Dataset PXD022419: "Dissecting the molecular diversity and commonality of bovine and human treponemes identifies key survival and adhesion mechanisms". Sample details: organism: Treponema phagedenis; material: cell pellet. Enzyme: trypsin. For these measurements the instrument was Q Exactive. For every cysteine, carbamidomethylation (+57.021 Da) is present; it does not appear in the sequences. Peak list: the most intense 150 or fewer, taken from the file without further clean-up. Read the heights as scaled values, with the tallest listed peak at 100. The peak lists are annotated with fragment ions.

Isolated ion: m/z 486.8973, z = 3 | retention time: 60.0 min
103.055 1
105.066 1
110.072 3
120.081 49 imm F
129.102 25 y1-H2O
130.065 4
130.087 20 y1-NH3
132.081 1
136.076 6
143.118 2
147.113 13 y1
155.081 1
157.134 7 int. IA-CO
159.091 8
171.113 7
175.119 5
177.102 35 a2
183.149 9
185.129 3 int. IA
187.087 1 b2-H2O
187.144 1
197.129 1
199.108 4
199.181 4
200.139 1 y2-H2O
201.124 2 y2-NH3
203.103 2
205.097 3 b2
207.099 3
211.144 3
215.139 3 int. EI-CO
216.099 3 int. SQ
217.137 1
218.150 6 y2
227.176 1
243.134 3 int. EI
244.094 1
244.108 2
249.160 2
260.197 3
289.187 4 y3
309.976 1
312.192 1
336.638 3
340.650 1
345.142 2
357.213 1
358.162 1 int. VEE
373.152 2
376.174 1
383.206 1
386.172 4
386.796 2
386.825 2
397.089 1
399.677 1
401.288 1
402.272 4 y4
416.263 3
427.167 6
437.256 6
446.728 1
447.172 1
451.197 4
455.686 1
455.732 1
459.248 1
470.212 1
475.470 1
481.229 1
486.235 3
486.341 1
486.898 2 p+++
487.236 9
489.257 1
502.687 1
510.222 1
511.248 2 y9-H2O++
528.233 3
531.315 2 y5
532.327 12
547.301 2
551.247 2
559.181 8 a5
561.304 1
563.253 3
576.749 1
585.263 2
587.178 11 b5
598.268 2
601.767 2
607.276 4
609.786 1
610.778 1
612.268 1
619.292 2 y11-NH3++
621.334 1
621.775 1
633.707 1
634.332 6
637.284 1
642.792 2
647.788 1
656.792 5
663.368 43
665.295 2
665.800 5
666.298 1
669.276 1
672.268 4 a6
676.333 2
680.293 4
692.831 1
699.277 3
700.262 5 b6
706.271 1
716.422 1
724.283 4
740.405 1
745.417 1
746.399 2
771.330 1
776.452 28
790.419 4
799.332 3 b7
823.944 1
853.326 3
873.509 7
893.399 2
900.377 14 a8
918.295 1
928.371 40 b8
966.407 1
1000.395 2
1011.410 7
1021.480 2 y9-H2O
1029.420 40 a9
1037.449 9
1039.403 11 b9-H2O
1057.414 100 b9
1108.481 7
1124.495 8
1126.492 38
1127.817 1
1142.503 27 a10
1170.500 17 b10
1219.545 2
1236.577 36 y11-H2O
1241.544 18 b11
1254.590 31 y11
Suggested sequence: GFSQEIVEEIAAK plus a calcium ion in place of two protons (+37.947 Da), site not determined
Assignment confidence: probable, 90%
Source protein: Ornithine carbamoyltransferase (argI, A0A0B7GUI7) | Protein positions: 109-121 | Measured neutral mass: 1457.670 Da